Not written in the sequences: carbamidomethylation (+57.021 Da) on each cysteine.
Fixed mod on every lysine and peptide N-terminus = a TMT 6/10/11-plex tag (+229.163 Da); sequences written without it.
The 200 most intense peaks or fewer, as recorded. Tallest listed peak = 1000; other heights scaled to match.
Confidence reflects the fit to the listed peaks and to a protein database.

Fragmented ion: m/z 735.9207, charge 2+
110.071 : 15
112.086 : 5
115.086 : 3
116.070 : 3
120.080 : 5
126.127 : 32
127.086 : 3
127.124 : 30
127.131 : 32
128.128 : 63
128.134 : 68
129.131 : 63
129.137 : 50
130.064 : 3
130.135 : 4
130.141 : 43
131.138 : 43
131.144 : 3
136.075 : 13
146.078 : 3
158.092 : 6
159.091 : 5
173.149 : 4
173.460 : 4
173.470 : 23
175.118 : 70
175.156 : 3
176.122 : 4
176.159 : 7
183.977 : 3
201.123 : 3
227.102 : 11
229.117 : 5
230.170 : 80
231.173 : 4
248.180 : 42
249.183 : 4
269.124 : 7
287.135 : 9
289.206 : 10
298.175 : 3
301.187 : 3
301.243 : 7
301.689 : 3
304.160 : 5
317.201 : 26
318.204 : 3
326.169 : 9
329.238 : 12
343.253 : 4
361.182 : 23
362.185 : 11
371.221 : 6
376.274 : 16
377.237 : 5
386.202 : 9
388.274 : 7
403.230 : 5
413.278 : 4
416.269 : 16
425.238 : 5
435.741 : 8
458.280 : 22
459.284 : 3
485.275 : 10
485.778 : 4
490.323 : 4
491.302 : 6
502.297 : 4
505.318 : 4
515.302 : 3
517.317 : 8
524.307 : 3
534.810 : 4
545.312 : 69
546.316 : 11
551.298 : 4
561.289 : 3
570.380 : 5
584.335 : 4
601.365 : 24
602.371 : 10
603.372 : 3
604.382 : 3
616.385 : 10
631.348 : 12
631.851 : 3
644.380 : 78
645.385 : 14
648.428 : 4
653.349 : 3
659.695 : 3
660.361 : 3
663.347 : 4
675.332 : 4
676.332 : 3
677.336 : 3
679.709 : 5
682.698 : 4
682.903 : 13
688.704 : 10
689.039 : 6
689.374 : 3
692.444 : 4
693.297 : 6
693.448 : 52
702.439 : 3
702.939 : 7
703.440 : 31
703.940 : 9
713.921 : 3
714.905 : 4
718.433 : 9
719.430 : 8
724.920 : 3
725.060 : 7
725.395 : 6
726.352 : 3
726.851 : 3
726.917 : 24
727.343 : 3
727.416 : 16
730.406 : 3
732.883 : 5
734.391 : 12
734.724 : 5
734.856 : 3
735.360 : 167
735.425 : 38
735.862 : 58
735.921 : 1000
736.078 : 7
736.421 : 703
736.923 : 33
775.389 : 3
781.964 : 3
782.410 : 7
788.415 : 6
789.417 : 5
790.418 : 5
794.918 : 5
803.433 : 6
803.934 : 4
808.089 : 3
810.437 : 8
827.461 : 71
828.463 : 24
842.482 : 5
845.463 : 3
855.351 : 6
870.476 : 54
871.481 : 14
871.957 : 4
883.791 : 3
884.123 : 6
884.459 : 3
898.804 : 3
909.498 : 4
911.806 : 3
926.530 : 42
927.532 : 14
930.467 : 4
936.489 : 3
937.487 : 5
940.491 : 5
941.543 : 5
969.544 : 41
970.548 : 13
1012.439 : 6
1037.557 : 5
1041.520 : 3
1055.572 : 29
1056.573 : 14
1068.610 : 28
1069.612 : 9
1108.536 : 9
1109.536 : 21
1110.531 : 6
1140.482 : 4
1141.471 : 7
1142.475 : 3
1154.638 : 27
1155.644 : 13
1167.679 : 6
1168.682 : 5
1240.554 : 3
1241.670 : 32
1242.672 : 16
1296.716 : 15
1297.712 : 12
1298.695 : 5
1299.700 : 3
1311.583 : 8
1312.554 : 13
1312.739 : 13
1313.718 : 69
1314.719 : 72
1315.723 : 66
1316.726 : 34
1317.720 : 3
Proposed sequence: SVEVPEVVVER
Confidence in the match: very strong, 99%
Other contenders: none in contention
Elemental formula: C62[13C]4H112N15[15N]O21; Calculated monoisotopic mass: 1469.8292 Da; Share of listed intensity explained: 71%; Backbone bonds with an ion: 10 of 10; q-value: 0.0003; Protein's organism: Chaetomium thermophilum; Order not shown by the fragments: none
Fragment assignments:
* 112.086 = Imm-R-NH3
* 126.127 = reporter
* 127.124 = reporter
* 127.131 = reporter
* 128.128 = reporter
* 128.134 = reporter
* 129.131 = reporter
* 129.137 = reporter
* 130.135 = reporter
* 130.141 = reporter
* 131.138 = reporter
* 131.144 = reporter
* 158.092 = y1-NH3
* 175.118 = y1
* 176.122 = y1 13C
* 201.123 = int. VE-CO
* 227.102 = int. PE
* 229.117 = int. VE
* 230.170 = whole tag
* 231.173 = whole tag 13C
* 287.135 = y2-NH3
* 289.206 = a1
* 301.187 = y5^2
* 304.160 = y2
* 317.201 = b1
* 318.204 = b1 13C
* 326.169 = int. EVP
* 386.202 = y3-NH3
* 388.274 = a2
* 403.230 = y3
* 416.269 = b2
* 425.238 = int. VEVP
* 485.275 = y4-NH3
* 502.297 = y4
* 517.317 = a3
* 524.307 = int. PEVVV
* 545.312 = b3
* 546.316 = b3 13C
* 584.335 = y5-NH3
* 601.365 = y5
* 602.371 = y5 13C
* 603.372 = y5 13C2
* 616.385 = a4
* 644.380 = b4
* 645.385 = b4 13C
* 653.349 = int. PEVVVE
* 726.917 = precursor-H2O^2
* 727.416 = precursor-H2O^2 13C
* 730.406 = y6
* 735.921 = precursor^2
* 736.421 = precursor^2 13C
* 736.923 = precursor^2 13C2
* 810.437 = y7-NH3
* 827.461 = y7
* 828.463 = y7 13C
* 842.482 = a6
* 870.476 = b6
* 871.481 = b6 13C
* 909.498 = y8-NH3
* 926.530 = y8
* 927.532 = y8 13C
* 941.543 = a7
* 969.544 = b7
* 970.548 = b7 13C
* 1037.557 = y9-H2O
* 1055.572 = y9
* 1056.573 = y9 13C
* 1068.610 = b8
* 1069.612 = b8 13C
* 1154.638 = y10
* 1155.644 = y10 13C
* 1167.679 = b9
* 1168.682 = b9 13C
* 1296.716 = b10
* 1297.712 = b10 13C

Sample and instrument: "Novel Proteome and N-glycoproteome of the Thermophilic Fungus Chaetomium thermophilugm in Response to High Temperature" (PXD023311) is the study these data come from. Source species: Thermochaetoides thermophila. The proteins underwent trypsin digestion. Instrument and fragmentation method: Q Exactive Plus, HCD.